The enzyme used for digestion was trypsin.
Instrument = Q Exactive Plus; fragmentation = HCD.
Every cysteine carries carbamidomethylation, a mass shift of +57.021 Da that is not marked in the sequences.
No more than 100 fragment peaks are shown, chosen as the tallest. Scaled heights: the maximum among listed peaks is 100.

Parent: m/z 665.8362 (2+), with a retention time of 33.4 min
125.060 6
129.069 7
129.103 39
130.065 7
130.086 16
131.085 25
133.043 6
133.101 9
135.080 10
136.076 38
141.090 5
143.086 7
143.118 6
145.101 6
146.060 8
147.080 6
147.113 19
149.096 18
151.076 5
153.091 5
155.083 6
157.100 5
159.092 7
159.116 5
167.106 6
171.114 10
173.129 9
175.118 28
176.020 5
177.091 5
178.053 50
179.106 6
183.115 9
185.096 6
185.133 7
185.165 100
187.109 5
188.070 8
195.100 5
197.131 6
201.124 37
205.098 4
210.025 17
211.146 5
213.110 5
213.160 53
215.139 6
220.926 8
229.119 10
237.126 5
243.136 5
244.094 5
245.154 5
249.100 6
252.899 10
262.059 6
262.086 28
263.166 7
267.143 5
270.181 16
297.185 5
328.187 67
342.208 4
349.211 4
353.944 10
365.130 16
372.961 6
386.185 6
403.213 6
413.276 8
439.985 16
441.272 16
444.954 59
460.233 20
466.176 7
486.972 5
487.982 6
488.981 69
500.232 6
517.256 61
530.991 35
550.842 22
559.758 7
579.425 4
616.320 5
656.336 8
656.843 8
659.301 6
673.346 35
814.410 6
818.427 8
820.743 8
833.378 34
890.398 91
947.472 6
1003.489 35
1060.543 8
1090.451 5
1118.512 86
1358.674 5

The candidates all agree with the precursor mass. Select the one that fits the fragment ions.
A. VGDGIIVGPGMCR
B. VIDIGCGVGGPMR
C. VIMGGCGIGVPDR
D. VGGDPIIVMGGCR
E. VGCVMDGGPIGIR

VIDIGCGVGGPMR, choice B. Matches (b and y ions) = 2 for A, 15 for B, 4 for C, 2 for D and 2 for E.

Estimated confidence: 0.99
Ion assignments: 133.043 [Imm-C(cam)], 143.118 [int IG-CO], 155.083 [int GP], 171.114 [int IG], 175.118 [y1], 185.165 [a2], 201.124 [int ID-CO], 213.160 [b2], 229.119 [int ID], 328.187 [b3], 386.185 [y3-NH3], 403.213 [y3], 413.276 [a4], 441.272 [b4], 460.233 [y4], 500.232 [y5-NH3], 517.256 [y5], 559.758 [y11²⁺], 616.320 [y6], 673.346 [y7], 814.410 [b8], 833.378 [y8], 890.398 [y9], 1003.489 [y10], 1118.512 [y11]